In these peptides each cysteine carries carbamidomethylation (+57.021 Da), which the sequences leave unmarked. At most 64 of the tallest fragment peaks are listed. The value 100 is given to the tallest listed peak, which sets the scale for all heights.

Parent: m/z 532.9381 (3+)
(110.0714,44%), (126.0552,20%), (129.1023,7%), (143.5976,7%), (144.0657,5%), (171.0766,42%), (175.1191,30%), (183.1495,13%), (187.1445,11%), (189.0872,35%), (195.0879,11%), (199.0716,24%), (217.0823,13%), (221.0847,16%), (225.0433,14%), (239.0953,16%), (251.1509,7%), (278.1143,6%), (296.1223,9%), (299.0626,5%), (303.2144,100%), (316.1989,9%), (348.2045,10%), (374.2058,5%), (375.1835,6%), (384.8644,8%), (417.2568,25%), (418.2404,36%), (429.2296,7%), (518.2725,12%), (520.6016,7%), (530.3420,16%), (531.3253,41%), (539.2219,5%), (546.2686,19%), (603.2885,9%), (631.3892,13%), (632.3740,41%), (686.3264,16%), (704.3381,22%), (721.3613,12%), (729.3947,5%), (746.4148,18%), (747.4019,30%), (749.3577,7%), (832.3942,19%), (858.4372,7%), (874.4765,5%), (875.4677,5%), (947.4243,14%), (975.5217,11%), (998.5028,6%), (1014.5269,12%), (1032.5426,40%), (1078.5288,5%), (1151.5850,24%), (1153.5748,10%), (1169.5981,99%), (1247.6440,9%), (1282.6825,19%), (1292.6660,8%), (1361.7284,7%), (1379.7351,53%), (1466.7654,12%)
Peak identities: y1 +R at 175.1191 | y2 +K at 303.2144 | y3 +N at 417.2568 | y4 +I at 530.3420 | y5 +T at 631.3892 | y5++ at 316.1989 | y6 +N[+0.9840] at 746.4148 | y7 +Q at 874.4765 | y8 +T at 975.5217 | y9 +G at 1032.5426 | y10 +H at 1169.5981 | y11 +L at 1282.6825 | y12 +P at 1379.7351 | y13 +S at 1466.7654 | b2 +ES at 217.0823 | y2-NH3++ at 143.5976 | y6-NH3 at 729.3947 | y7-NH3++ at 429.2296 | y9-H2O at 1014.5269 | y10-H2O at 1151.5850 | y12-H2O at 1361.7284 | b2-H2O at 199.0716 | b3-H2O at 296.1223 | b5-H2O at 546.2686 | b6-H2O at 603.2885 | b7-H2O at 704.3381 | b8-H2O at 832.3942 | b9-H2O at 947.4243 | a2 at 189.0872 | int HG at 195.0879 | int LH at 251.1509 | int PLH at 348.2045 | imm(H) at 110.0714
Call: ESPLHGTQN[+0.9840]TINKR at M+1 (90%)
PTMs: deamidation on N9
Molecular formula: C66H110N22O24
Share of listed intensity explained: 63%
Source protein: Avidin (AVD, P02701)
Organism: Gallus gallus
Neutral mass: 1595.792 Da (M+1 peak)

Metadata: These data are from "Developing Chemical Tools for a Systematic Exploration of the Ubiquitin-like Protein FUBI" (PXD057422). This sample is of Homo sapiens origin. Sample details: strain: HEK293T; material: cell lysate pulldown; extract: neutravidin affinity pulldown. The protease here was trypsin. Acquired on Orbitrap Exploris 480. Processing: isotope clusters collapsed and converted to charge 1; other peaks left as measured.